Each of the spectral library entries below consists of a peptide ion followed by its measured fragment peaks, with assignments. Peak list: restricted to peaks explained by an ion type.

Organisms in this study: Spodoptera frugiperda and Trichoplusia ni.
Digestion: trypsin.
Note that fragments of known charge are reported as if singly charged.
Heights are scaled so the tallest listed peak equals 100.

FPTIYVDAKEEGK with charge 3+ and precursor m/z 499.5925
120.081 52 Imm-F
129.102 19 y1-H2O
136.076 13 Imm-Y
147.113 5 y1
171.112 13 internal PT-CO
181.096 5 internal PT-H2O
186.124 6 y2-H2O
187.144 29 internal TI-CO
199.108 14 internal PT
204.135 17 y2
215.140 12 internal TI
217.134 13 a2
294.179 6 internal PTI-H2O
312.192 4 internal PTI
444.206 6 y4-H2O
462.219 14 y4
475.257 5 internal PTIY
576.307 5 y10²⁺
590.311 4 y5
626.825 7 y11²⁺
661.350 53 y6
776.375 29 y7
875.453 24 y8
1038.512 86 y9
1349.698 100 y12
Conf.: very strong

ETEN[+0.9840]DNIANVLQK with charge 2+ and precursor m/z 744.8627
129.103 6 y1-H2O
130.086 7 y1-NH3
147.113 18 y1
186.087 4 internal AN
200.139 4 internal NI-CO
203.068 4 internal N[+0.9840]D-CO
203.103 17 a2
213.087 31 b2-H2O
214.118 4 internal NV
228.134 3 internal NI
230.078 3 internal DN
231.062 3 internal N[+0.9840]D
231.098 11 b2
242.150 8 internal LQ
257.161 13 y2-H2O
258.144 19 y2-NH3
275.172 21 y2
285.156 13 internal ANV
299.172 3 internal NIA
327.203 3 internal NVL
342.131 9 b3-H2O
345.104 12 internal N[+0.9840]DN
370.245 3 y3-H2O
388.256 36 y3
398.241 9 internal IANV
458.187 5 internal N[+0.9840]DNI
474.149 4 internal EN[+0.9840]DN
487.323 16 y4
572.182 5 b5-H2O
584.340 4 y5-NH3
601.367 33 y5
655.376 5 y6-NH3
672.405 100 y6
686.225 7 b6-H2O
785.490 26 y7
799.311 15 b7-H2O
899.531 45 y8
1014.556 23 y9
1112.559 9 y10-NH3
1129.585 62 y10
1240.615 8 y11-H2O
1258.629 19 y11
Conf.: very strong